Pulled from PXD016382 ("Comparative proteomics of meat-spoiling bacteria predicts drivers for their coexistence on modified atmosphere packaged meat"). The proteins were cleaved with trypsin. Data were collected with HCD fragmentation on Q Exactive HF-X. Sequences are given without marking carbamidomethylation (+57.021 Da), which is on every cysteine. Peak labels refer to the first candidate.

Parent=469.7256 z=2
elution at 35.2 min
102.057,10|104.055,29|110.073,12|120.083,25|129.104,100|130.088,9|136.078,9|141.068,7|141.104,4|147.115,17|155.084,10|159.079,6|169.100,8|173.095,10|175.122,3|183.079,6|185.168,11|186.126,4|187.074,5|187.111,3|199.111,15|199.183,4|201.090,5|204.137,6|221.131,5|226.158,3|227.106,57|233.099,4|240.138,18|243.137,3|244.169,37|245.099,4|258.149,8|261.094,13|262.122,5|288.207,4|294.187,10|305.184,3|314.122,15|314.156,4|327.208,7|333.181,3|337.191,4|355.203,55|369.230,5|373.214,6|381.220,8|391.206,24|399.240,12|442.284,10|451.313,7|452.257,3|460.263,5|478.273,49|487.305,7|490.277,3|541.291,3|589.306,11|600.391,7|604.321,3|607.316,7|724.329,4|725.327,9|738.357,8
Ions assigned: {"147.115": "y1", "294.187": "y2", "381.220": "y3", "478.273": "y4", "607.316": "y5", "738.357": "y6", "201.090": "b2", "129.104": "y1-H2O", "130.088": "y1-NH3", "460.263": "y4-H2O", "589.306": "y5-H2O", "183.079": "b2-H2O", "314.122": "b3-H2O", "102.057": "a1", "173.095": "a2", "104.055": "imm M", "120.083": "imm F"}
Candidates:
  EAMEPSFK [99%]
Mods: none
Formula: C41H63N9O14S
Explained intensity: 42%
Taxon: Carnobacterium divergens
Precursor neutral mass: 937.437 Da